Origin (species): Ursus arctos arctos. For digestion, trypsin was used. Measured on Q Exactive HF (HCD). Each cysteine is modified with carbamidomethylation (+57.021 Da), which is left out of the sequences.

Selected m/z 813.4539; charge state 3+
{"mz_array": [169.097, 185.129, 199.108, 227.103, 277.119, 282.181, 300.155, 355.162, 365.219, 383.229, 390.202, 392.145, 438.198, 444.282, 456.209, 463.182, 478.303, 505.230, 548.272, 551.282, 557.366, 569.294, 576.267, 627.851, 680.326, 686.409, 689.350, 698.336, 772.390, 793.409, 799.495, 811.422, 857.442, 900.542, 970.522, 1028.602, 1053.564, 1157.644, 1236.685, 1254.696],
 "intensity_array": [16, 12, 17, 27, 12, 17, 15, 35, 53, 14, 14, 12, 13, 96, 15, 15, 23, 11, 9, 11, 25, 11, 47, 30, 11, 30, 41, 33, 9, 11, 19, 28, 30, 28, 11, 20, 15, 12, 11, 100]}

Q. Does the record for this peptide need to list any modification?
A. No modification to report.

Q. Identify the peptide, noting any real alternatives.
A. IADFELPAITIPEQTIEIPSIK (prob. 0.99)

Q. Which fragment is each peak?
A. internal-PA = 169.097, b2 = 185.129, internal-PE-CO = 199.108, internal-PE = 227.103, internal-FE = 277.119, internal-LPA = 282.181, b3 = 300.155, internal-PEQ = 355.162, internal-PAIT = 383.229, internal-FEL = 390.202, internal-DFE = 392.145, y4 = 444.282, internal-PEQT = 456.209, internal-ADFE = 463.182, internal-DFEL = 505.230, a5 = 548.272, y5 = 557.366, internal-PEQTI = 569.294, b5 = 576.267, y11++ = 627.851, y6 = 686.409, b6 = 689.350, internal-PEQTIE = 698.336, y7 = 799.495, b8 = 857.442, y8 = 900.542, b9 = 970.522, y9 = 1028.602, b10-H2O = 1053.564, y10 = 1157.644, y11-H2O = 1236.685, y11 = 1254.696

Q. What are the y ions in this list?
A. y4, y5, y6, y7, y8, y9, y10 and y11.

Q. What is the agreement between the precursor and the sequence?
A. Expected m/z 813.4525; deviation +1.8 ppm.

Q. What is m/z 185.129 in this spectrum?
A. The peak at m/z 185.129 is the ion b2, which here means the first 2 residues (IA), charge 1+.

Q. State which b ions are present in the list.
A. b2, b3, b5, b6, b8 and b9.